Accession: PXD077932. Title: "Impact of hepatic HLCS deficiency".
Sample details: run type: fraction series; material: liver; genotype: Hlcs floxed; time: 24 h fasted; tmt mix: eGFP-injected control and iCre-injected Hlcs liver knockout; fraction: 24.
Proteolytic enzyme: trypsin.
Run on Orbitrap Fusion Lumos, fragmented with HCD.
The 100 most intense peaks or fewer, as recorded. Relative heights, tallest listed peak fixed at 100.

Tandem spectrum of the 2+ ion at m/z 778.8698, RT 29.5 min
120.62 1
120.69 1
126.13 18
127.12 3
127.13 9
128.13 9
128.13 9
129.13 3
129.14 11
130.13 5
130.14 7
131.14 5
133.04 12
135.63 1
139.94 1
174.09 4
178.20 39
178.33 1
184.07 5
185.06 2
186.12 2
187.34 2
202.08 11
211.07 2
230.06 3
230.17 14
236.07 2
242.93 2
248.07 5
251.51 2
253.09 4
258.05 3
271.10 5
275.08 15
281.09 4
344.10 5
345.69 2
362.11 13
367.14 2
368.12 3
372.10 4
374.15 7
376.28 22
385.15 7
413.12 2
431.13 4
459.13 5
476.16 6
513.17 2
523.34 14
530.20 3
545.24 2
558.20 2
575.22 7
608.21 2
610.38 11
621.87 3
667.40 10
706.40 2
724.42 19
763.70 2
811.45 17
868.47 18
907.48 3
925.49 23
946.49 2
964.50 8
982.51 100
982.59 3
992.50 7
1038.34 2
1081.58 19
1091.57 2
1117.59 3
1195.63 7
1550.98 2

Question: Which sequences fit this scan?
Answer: NSC[+57.0215]NVGGGSGGSFK[+229.1629]
Assignment confidence: 0.99

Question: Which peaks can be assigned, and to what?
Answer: y1 (376.28) | y2 (523.34) | y3 (610.38) | y4 (667.40) | y5 (724.42) | y6 (811.45) | y7 (868.47) | y8 (925.49) | y9 (982.51) | y10 (1081.58) | y11 (1195.63) | b2 (202.08) | b3 (362.11) | b4 (476.16) | b5 (575.22) | y8-H2O (907.48) | y9-H2O (964.50) | b2-H2O (184.07) | b2-NH3 (185.06) | b3-H2O (344.10) | b4-NH3 (459.13) | b5-NH3 (558.20) | a2 (174.09) | int(SC[+57.0215]-H2O) (230.06) | int(SC[+57.0215]) (248.07) | int(C[+57.0215]N) (275.08) | int(C[+57.0215]NV) (374.15) | imm C(cam) (133.04) | cleaved tag (230.17) | tag reporter (126.13) | tag reporter (127.12) | tag reporter (127.13) | tag reporter (128.13) | tag reporter (128.13) | tag reporter (129.13) | tag reporter (129.14) | tag reporter (130.13) | tag reporter (130.14) | tag reporter (131.14)

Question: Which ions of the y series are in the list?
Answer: y1, y2, y3, y4, y5, y6, y7, y8, y9, y10 and y11.

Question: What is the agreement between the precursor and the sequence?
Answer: The calculated m/z comes out at 778.8699, for an error of -0.1 ppm.